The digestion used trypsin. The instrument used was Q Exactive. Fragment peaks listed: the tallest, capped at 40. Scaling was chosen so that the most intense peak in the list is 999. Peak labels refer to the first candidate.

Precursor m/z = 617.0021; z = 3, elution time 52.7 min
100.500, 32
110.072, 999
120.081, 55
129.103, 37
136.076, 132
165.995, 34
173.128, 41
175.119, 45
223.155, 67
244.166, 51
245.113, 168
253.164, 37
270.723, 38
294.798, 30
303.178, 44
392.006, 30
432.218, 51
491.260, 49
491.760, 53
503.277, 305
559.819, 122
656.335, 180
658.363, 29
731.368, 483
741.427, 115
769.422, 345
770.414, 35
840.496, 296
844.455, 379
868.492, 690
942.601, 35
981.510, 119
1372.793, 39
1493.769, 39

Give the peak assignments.
y1 = 175.119, y3 = 303.178, y4 = 432.218, y7 = 731.368, y8 = 844.455, y9 = 981.510, y9²⁺ = 491.260, b6 = 656.335, b7 = 769.422, b8 = 868.492, b9²⁺ = 503.277, b10²⁺ = 559.819, b2-NH3 = 253.164, a7 = 741.427, a8 = 840.496, H immonium = 110.072, y9²⁺ M+1 = 491.760

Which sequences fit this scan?
LREEGAIVHLIGEEAGR (confident)

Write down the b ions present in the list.
b6, b7, b8, b9 and b10.

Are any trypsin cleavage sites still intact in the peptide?
The chain stayed uncut after R2, which makes 1.